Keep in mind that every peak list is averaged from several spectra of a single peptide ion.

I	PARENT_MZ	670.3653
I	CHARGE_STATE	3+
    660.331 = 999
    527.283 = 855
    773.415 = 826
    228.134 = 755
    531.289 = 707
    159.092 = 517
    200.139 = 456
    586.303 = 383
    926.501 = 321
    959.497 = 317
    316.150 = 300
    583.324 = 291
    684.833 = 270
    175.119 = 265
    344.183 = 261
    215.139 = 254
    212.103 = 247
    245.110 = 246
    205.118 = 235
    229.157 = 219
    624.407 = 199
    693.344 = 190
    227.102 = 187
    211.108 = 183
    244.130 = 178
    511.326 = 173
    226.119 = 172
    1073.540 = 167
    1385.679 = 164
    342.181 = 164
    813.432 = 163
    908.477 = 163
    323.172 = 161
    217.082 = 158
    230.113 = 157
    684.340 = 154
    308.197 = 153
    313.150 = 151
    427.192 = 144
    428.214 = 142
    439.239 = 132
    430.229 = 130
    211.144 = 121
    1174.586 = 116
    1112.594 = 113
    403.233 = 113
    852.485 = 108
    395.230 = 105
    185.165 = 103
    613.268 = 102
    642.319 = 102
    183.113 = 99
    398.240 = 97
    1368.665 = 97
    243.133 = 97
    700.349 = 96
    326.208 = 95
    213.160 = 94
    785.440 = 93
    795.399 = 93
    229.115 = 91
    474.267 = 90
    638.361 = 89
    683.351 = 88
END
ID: VQIGLLPNTNWLEGAVER (99%)
Modifications: none; Monoisotopic mass: 2008.0742 Da; Intensity explained: 56%; Bond coverage: 13 of 17; Protein's organism: Escherichia coli; Residues whose order the peaks leave open: V1-Q2, I3-G4, P7-N8, V16-E17
Labelled peaks: y6 at 660.331, y7 at 773.415, b2 at 228.134, y5 at 531.289, imm. W at 159.092, a2 at 200.139, y8 at 959.497, y12-NH3++ at 684.833, y1 at 175.119, internal LE-CO at 215.139, internal PN at 212.103, b6 at 624.407, y12++ at 693.344, b2-NH3 at 211.108, b5 at 511.326, y9 at 1073.540, y12 at 1385.679, y12-H2O++ at 684.340, internal PNT at 313.150, internal PNTN at 427.192, internal LP at 211.144, y10 at 1174.586, y3 at 403.233, internal PNTNW at 613.268, y6-H2O at 642.319, b4 at 398.240, y12-NH3 at 1368.665, internal LE at 243.133, internal VE at 229.115, y4 at 474.267

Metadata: Sample origin: Escherichia coli. The method of fragmentation was HCD.